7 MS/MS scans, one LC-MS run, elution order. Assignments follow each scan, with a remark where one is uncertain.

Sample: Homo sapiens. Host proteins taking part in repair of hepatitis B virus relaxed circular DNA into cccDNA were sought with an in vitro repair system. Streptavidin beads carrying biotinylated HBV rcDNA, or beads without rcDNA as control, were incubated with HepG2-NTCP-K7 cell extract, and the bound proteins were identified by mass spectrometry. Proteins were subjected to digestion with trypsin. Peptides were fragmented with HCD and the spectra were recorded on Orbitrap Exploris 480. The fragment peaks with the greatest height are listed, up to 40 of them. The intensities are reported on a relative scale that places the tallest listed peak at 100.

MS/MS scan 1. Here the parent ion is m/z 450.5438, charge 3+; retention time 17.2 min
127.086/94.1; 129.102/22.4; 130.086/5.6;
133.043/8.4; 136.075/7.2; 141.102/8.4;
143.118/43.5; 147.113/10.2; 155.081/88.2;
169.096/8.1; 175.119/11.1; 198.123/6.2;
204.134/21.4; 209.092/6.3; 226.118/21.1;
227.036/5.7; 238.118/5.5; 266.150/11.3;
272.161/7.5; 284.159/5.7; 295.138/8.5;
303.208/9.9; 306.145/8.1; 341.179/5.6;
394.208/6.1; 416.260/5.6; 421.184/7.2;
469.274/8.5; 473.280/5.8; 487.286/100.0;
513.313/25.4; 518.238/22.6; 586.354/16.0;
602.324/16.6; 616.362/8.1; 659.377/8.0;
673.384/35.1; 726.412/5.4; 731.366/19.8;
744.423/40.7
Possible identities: no reliable match

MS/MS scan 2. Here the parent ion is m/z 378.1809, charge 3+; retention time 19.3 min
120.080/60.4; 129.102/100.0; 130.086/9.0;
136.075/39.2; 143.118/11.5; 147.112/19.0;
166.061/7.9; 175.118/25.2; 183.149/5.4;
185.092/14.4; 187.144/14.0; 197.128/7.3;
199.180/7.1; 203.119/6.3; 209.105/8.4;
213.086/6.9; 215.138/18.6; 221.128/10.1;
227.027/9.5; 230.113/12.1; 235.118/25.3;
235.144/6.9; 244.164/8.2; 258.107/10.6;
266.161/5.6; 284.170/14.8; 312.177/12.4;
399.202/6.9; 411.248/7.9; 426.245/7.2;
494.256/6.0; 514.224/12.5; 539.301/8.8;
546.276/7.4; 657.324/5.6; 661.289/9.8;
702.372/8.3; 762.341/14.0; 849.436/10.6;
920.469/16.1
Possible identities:
1. [Carbamidomethyl]-AEITFDDHK: 70%
2. another sequence or form: 30%
Ion assignments:
120.080/60.4 [imm F]; 129.102/100.0 [y1-H2O+]; 130.086/9.0 [y1-NH3+];
136.075/39.2 [?]; 143.118/11.5 [?]; 147.112/19.0 [y1+];
166.061/7.9 [?]; 175.118/25.2 [?]; 183.149/5.4 [?];
185.092/14.4 [?]; 187.144/14.0 [?]; 197.128/7.3 [?];
199.180/7.1 [?]; 203.119/6.3 [?]; 209.105/8.4 [?];
213.086/6.9 [?]; 215.138/18.6 [?]; 221.128/10.1 [?];
227.027/9.5 [?]; 230.113/12.1 [a2+]; 235.118/25.3 [?];
235.144/6.9 [?]; 244.164/8.2 [?]; 258.107/10.6 [b2+];
266.161/5.6 [y2-H2O+]; 284.170/14.8 [y2+]; 312.177/12.4 [?];
399.202/6.9 [y3+]; 411.248/7.9 [?]; 426.245/7.2 [?];
494.256/6.0 [?]; 514.224/12.5 [y4+]; 539.301/8.8 [?];
546.276/7.4 [?]; 657.324/5.6 [?]; 661.289/9.8 [y5+];
702.372/8.3 [?]; 762.341/14.0 [y6+]; 849.436/10.6 [?];
920.469/16.1 [?]

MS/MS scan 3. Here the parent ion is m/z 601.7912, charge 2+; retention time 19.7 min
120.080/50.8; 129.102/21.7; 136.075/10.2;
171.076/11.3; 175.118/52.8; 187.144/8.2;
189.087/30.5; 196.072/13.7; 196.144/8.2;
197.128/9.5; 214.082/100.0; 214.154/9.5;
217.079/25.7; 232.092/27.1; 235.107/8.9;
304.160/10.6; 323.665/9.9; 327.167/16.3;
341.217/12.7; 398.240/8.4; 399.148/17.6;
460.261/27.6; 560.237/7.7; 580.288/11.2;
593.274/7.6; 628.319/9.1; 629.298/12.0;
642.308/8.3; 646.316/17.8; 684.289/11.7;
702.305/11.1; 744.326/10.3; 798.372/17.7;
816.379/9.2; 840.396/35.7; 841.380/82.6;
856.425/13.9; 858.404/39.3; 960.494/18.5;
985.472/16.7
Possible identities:
1. [Carbamyl]-STLPDADRER: 90%
Ion assignments:
120.080/50.8 [?]; 129.102/21.7 [?]; 136.075/10.2 [?];
171.076/11.3 [?]; 175.118/52.8 [y1+]; 187.144/8.2 [?];
189.087/30.5 [?]; 196.072/13.7 [?]; 196.144/8.2 [?];
197.128/9.5 [?]; 214.082/100.0 [b2-H2O+]; 214.154/9.5 [?];
217.079/25.7 [?]; 232.092/27.1 [b2+]; 235.107/8.9 [?];
304.160/10.6 [y2+]; 323.665/9.9 [y5++]; 327.167/16.3 [b3-H2O+];
341.217/12.7 [?]; 398.240/8.4 [?]; 399.148/17.6 [int(PDAD)];
460.261/27.6 [y3+]; 560.237/7.7 [?]; 580.288/11.2 [?];
593.274/7.6 [p-NH3++]; 628.319/9.1 [y5-H2O+]; 629.298/12.0 [y5-NH3+];
642.308/8.3 [?]; 646.316/17.8 [?]; 684.289/11.7 [int(PDADRE)];
702.305/11.1 [?]; 744.326/10.3 [y6-NH3+]; 798.372/17.7 [?];
816.379/9.2 [?]; 840.396/35.7 [y7-H2O+]; 841.380/82.6 [y7-NH3+];
856.425/13.9 [?]; 858.404/39.3 [y7+]; 960.494/18.5 [?];
985.472/16.7 [?]

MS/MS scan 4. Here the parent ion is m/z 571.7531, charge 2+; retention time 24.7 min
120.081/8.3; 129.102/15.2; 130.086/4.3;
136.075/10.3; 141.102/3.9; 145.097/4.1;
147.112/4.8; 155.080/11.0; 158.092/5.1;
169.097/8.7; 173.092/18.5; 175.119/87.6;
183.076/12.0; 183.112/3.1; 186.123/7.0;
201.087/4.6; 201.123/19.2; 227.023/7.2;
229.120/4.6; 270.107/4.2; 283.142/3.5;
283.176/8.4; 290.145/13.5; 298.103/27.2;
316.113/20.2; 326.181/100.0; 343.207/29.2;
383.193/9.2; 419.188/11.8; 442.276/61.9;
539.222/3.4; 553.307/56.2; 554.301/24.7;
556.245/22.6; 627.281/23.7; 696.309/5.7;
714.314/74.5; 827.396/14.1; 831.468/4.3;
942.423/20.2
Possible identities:
1. EADISAHEDR: 90%
Ion assignments:
120.081/8.3 [?]; 129.102/15.2 [?]; 130.086/4.3 [?];
136.075/10.3 [?]; 141.102/3.9 [?]; 145.097/4.1 [?];
147.112/4.8 [?]; 155.080/11.0 [?]; 158.092/5.1 [y1-NH3+];
169.097/8.7 [?]; 173.092/18.5 [a2+]; 175.119/87.6 [y1+];
183.076/12.0 [b2-H2O+]; 183.112/3.1 [int(IS-H2O)]; 186.123/7.0 [?];
201.087/4.6 [b2+]; 201.123/19.2 [int(IS)]; 227.023/7.2 [?];
229.120/4.6 [?]; 270.107/4.2 [?]; 283.142/3.5 [?];
283.176/8.4 [?]; 290.145/13.5 [y2+]; 298.103/27.2 [b3-H2O+];
316.113/20.2 [b3+]; 326.181/100.0 [?]; 343.207/29.2 [?];
383.193/9.2 [?]; 419.188/11.8 [y3+]; 442.276/61.9 [?];
539.222/3.4 [y4-NH3+]; 553.307/56.2 [?]; 554.301/24.7 [?];
556.245/22.6 [y4+]; 627.281/23.7 [y5+]; 696.309/5.7 [y6-H2O+];
714.314/74.5 [y6+]; 827.396/14.1 [y7+]; 831.468/4.3 [?];
942.423/20.2 [y8+]

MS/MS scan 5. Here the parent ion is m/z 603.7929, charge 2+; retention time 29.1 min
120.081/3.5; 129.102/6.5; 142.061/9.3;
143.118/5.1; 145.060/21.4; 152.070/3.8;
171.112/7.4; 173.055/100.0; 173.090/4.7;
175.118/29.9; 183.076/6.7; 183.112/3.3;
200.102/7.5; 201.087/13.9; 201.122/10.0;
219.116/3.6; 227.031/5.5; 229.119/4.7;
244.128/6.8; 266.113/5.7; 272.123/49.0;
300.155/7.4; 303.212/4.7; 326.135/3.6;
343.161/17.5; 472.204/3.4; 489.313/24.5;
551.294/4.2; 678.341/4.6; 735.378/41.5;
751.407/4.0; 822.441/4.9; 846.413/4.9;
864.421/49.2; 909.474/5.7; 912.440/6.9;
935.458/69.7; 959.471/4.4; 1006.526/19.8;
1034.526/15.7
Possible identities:
1. [Carbamyl]-EVAEMDSVKR: 90%
Ion assignments:
120.081/3.5 [?]; 129.102/6.5 [?]; 142.061/9.3 [?];
143.118/5.1 [int(VA-CO)]; 145.060/21.4 [a1+]; 152.070/3.8 [?];
171.112/7.4 [int(VA)]; 173.055/100.0 [b1+]; 173.090/4.7 [int(AE-CO)];
175.118/29.9 [y1+]; 183.076/6.7 [int(AE-H2O)]; 183.112/3.3 [?];
200.102/7.5 [?]; 201.087/13.9 [int(AE)]; 201.122/10.0 [?];
219.116/3.6 [?]; 227.031/5.5 [?]; 229.119/4.7 [?];
244.128/6.8 [a2+]; 266.113/5.7 [?]; 272.123/49.0 [b2+];
300.155/7.4 [int(VAE)]; 303.212/4.7 [y2+]; 326.135/3.6 [?];
343.161/17.5 [b3+]; 472.204/3.4 [b4+]; 489.313/24.5 [y4+];
551.294/4.2 [?]; 678.341/4.6 [?]; 735.378/41.5 [y6+];
751.407/4.0 [?]; 822.441/4.9 [?]; 846.413/4.9 [y7-H2O+];
864.421/49.2 [y7+]; 909.474/5.7 [?]; 912.440/6.9 [?];
935.458/69.7 [y8+]; 959.471/4.4 [?]; 1006.526/19.8 [?];
1034.526/15.7 [y9+]

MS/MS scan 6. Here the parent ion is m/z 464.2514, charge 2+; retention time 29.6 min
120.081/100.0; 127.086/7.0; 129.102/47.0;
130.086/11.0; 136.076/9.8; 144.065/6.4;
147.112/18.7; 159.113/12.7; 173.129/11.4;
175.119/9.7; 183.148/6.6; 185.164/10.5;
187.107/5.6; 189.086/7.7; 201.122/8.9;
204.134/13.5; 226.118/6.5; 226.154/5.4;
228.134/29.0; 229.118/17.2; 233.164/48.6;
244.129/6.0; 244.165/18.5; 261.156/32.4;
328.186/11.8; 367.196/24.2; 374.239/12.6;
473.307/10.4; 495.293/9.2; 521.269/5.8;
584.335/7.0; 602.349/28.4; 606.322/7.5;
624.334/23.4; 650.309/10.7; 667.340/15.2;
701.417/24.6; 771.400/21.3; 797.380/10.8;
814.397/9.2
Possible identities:
1. [Carbamyl]-LFEKYGK: 85%
2. another sequence or form: 15%
Ion assignments:
120.081/100.0 [imm F]; 127.086/7.0 [?]; 129.102/47.0 [a1+];
130.086/11.0 [y1-NH3+]; 136.076/9.8 [imm Y]; 144.065/6.4 [?];
147.112/18.7 [y1+]; 159.113/12.7 [?]; 173.129/11.4 [?];
175.119/9.7 [?]; 183.148/6.6 [?]; 185.164/10.5 [?];
187.107/5.6 [y2-NH3+]; 189.086/7.7 [?]; 201.122/8.9 [?];
204.134/13.5 [y2+]; 226.118/6.5 [?]; 226.154/5.4 [?];
228.134/29.0 [?]; 229.118/17.2 [?]; 233.164/48.6 [?];
244.129/6.0 [?]; 244.165/18.5 [?]; 261.156/32.4 [?];
328.186/11.8 [?]; 367.196/24.2 [y3+]; 374.239/12.6 [?];
473.307/10.4 [?]; 495.293/9.2 [y4+]; 521.269/5.8 [?];
584.335/7.0 [?]; 602.349/28.4 [?]; 606.322/7.5 [y5-H2O+];
624.334/23.4 [y5+]; 650.309/10.7 [?]; 667.340/15.2 [?];
701.417/24.6 [?]; 771.400/21.3 [y6+]; 797.380/10.8 [?];
814.397/9.2 [?]

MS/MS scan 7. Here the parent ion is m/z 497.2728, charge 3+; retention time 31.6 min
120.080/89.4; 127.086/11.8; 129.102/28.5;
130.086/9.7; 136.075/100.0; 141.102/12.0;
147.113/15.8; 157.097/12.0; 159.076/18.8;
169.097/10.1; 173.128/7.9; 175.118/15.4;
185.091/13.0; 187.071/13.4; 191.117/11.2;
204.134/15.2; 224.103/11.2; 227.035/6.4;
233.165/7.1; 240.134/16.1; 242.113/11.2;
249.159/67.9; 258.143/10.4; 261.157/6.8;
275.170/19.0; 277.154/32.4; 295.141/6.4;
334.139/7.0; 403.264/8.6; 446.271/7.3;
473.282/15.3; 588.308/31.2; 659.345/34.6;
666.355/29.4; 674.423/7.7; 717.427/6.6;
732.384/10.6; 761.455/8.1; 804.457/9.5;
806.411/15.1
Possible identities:
1. YLAPSGPSGTLK[Carbamyl]AGK: 90%
Ion assignments:
120.080/89.4 [?]; 127.086/11.8 [?]; 129.102/28.5 [y1-H2O+];
130.086/9.7 [y1-NH3+]; 136.075/100.0 [imm Y]; 141.102/12.0 [?];
147.113/15.8 [y1+]; 157.097/12.0 [?]; 159.076/18.8 [?];
169.097/10.1 [?]; 173.128/7.9 [?]; 175.118/15.4 [?];
185.091/13.0 [?]; 187.071/13.4 [?]; 191.117/11.2 [?];
204.134/15.2 [y2+]; 224.103/11.2 [int(PSG-H2O)]; 227.035/6.4 [?];
233.165/7.1 [?]; 240.134/16.1 [?]; 242.113/11.2 [int(PSG)];
249.159/67.9 [a2+]; 258.143/10.4 [y3-NH3+]; 261.157/6.8 [?];
275.170/19.0 [y3+]; 277.154/32.4 [b2+]; 295.141/6.4 [?];
334.139/7.0 [?]; 403.264/8.6 [?]; 446.271/7.3 [y4+];
473.282/15.3 [?]; 588.308/31.2 [?]; 659.345/34.6 [?];
666.355/29.4 [?]; 674.423/7.7 [?]; 717.427/6.6 [y7+];
732.384/10.6 [?]; 761.455/8.1 [?]; 804.457/9.5 [y8+];
806.411/15.1 [?]